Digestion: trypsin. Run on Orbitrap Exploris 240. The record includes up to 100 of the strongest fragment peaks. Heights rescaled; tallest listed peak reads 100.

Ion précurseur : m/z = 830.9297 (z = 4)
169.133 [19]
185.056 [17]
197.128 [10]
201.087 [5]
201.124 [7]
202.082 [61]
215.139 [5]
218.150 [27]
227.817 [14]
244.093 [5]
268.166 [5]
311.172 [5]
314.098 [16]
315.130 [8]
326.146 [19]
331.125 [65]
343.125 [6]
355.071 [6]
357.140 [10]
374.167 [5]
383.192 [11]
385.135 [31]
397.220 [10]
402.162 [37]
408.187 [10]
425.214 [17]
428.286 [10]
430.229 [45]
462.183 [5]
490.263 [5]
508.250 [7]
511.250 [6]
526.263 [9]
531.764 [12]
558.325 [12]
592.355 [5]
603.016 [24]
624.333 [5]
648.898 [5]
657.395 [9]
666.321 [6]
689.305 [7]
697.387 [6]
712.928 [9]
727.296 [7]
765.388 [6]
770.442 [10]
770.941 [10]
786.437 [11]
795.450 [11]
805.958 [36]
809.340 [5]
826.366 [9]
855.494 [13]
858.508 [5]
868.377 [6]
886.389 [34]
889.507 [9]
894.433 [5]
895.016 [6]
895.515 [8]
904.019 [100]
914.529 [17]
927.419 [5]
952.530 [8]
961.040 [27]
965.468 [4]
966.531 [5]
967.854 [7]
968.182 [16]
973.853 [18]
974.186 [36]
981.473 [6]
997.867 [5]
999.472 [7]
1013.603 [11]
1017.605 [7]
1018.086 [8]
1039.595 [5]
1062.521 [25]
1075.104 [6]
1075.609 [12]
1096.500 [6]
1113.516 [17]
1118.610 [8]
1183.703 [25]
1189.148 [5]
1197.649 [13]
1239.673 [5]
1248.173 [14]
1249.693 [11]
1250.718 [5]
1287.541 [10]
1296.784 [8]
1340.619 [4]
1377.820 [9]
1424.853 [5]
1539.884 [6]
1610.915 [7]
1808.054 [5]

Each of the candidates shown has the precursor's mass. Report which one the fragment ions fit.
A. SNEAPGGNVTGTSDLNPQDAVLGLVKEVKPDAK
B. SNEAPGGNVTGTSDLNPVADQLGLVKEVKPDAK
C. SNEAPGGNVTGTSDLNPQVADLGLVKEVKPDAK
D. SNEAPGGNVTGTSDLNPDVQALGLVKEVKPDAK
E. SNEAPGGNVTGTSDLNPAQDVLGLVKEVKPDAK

B fits best.

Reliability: confident, 99%
Peak assignments: 169.133 = internal-PV-CO, 185.056 = b2-NH3, 197.128 = internal-PV, 201.087 = internal-EA, 201.124 = y2-NH3, 202.082 = b2, 218.150 = y2, 244.093 = internal-NE, 268.166 = internal-PVA, 311.172 = internal-NPV, 314.098 = b3-NH3, 315.130 = internal-NEA, 326.146 = internal-PGGN, 331.125 = b3, 374.167 = a4, 383.192 = internal-PVAD, 385.135 = b4-NH3, 402.162 = b4, 425.214 = internal-PGGNV, 430.229 = y4, 511.250 = internal-PVADQ, 526.263 = internal-PGGNVT, 558.325 = y5, 592.355 = y11++, 603.016 = y17+++, 624.333 = internal-PVADQL, 648.898 = y12++, 657.395 = y6, 712.928 = y13++, 727.296 = b8, 770.442 = y14++, 770.941 = y14++ iso1, 786.437 = y7, 805.958 = y15++, 809.340 = b9-NH3, 826.366 = b9, 855.494 = y16++, 895.016 = y17-H2O++, 895.515 = y17-NH3++, 904.019 = y17++, 914.529 = y8, 927.419 = b10, 952.530 = y18-NH3++, 961.040 = y18++, 973.853 = y29+++, 974.186 = y29+++ iso1, 1013.603 = y9, 1075.104 = y20++, 1075.609 = y20++ iso1, 1118.610 = y21++, 1183.703 = y11, 1189.148 = y23-NH3++, 1197.649 = y23++, 1248.173 = y24++, 1287.541 = b14, 1296.784 = y12, 1424.853 = y13, 1539.884 = y14, 1610.915 = y15